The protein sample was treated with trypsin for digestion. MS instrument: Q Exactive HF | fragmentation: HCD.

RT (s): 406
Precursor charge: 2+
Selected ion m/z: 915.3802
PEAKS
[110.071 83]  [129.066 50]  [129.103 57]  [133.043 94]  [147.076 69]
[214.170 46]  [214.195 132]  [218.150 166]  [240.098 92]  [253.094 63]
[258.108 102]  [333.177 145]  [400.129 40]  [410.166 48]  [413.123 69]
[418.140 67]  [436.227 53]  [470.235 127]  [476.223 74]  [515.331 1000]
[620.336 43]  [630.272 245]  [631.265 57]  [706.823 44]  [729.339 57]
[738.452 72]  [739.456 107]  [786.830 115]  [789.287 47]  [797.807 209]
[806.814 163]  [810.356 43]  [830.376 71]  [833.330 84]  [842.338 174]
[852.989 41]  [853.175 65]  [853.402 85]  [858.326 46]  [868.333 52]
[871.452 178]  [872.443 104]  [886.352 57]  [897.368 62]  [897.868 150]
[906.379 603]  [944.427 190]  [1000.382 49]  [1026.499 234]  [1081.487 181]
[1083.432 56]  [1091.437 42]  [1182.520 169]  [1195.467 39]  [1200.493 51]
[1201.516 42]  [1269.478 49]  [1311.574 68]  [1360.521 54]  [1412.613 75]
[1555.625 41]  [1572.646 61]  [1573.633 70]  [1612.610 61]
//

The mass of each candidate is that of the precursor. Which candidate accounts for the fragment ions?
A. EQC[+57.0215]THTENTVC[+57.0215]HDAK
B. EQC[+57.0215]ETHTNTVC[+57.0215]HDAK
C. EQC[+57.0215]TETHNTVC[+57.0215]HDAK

Final answer: C, EQC[+57.0215]TETHNTVC[+57.0215]HDAK. How many b and y ions does each candidate match? 21 for A, 21 for B and 23 for C.

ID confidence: 0.99
Annotation: H immonium = 110.071, y1-H2O = 129.103, C(cam) immonium = 133.043, y2 = 218.150, b2-H2O = 240.098, int(HD) = 253.094, b2 = 258.108, y3 = 333.177, b3-H2O = 400.129, int(C[+57.0215]HD) = 413.123, b3 = 418.140, y4 = 470.235, y5 = 630.272, y12++ = 706.823, y6 = 729.339, y13++ = 786.830, b13-H2O++ = 797.807, b13++ = 806.814, y7 = 830.376, b14-H2O++ = 833.330, b14++ = 842.338, b7-H2O = 868.333, b7 = 886.352, parent-H2O++ = 906.379, y8 = 944.427, b8 = 1000.382, y9 = 1081.487, b9-H2O = 1083.432, y10 = 1182.520, b10 = 1200.493, y11 = 1311.574, b11 = 1360.521, y12 = 1412.613, y13-NH3 = 1555.625, y13 = 1572.646, b13 = 1612.610